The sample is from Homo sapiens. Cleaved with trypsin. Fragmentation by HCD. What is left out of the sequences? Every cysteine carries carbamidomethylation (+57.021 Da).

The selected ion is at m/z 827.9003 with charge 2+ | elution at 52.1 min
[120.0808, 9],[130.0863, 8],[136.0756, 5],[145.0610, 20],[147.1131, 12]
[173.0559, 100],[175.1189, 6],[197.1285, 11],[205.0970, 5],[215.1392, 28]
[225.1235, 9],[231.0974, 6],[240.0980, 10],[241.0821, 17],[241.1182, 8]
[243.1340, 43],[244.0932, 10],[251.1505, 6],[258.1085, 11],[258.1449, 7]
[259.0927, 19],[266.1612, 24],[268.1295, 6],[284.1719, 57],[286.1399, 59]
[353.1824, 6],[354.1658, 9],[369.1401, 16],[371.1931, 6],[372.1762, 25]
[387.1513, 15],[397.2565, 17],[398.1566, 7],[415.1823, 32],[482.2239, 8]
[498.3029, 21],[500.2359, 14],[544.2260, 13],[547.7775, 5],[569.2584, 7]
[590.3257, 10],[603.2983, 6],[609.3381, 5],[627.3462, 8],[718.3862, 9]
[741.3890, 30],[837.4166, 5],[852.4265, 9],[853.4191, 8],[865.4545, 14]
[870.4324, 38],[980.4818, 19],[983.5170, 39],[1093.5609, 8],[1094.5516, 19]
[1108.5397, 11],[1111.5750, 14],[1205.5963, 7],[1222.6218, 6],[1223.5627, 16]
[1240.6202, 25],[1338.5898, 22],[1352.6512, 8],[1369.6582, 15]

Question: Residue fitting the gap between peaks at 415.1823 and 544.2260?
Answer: The interval measures 129.0437 and matches glutamate (E), residue mass 129.0426.

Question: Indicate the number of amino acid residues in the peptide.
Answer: Residues: 13.

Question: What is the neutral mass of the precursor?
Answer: 1653.786 Da. Working: subtract the proton mass 1.00728 from the m/z, then multiply by 2.

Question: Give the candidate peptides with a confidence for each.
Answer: [+43.0058]-ELEEQLENETLHK (confident)

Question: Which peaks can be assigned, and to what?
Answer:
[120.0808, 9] ?,[130.0863, 8] y1-NH3,[136.0756, 5] ?,[145.0610, 20] a1,[147.1131, 12] y1
[173.0559, 100] b1,[175.1189, 6] ?,[197.1285, 11] internal-TL-H2O,[205.0970, 5] ?,[215.1392, 28] internal-TL
[225.1235, 9] internal-LE-H2O,[231.0974, 6] internal-ET,[240.0980, 10] internal-EQ-H2O,[241.0821, 17] internal-EE-H2O,[241.1182, 8] ?
[243.1340, 43] internal-LE,[244.0932, 10] internal-EN,[251.1505, 6] internal-LH,[258.1085, 11] internal-EQ,[258.1449, 7] a2
[259.0927, 19] internal-EE,[266.1612, 24] y2-H2O,[268.1295, 6] b2-H2O,[284.1719, 57] y2,[286.1399, 59] b2
[353.1824, 6] internal-EQL-H2O,[354.1658, 9] internal-LEE-H2O,[369.1401, 16] internal-EEQ-H2O,[371.1931, 6] internal-EQL,[372.1762, 25] internal-LEE
[387.1513, 15] internal-EEQ,[397.2565, 17] y3,[398.1566, 7] ?,[415.1823, 32] b3,[482.2239, 8] ?
[498.3029, 21] y4,[500.2359, 14] internal-LEEQ,[544.2260, 13] b4,[547.7775, 5] y9-NH3++,[569.2584, 7] ?
[590.3257, 10] ?,[603.2983, 6] ?,[609.3381, 5] y5-H2O,[627.3462, 8] y5,[718.3862, 9] ?
[741.3890, 30] y6,[837.4166, 5] ?,[852.4265, 9] y7-H2O,[853.4191, 8] ?,[865.4545, 14] ?
[870.4324, 38] y7,[980.4818, 19] ?,[983.5170, 39] y8,[1093.5609, 8] y9-H2O,[1094.5516, 19] y9-NH3
[1108.5397, 11] ?,[1111.5750, 14] y9,[1205.5963, 7] ?,[1222.6218, 6] ?,[1223.5627, 16] ?
[1240.6202, 25] y10,[1338.5898, 22] ?,[1352.6512, 8] ?,[1369.6582, 15] y11

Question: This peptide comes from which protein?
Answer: Shootin-1 (SHTN1, A0MZ66), residues 289 to 301.

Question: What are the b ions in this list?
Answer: b1, b2, b3 and b4.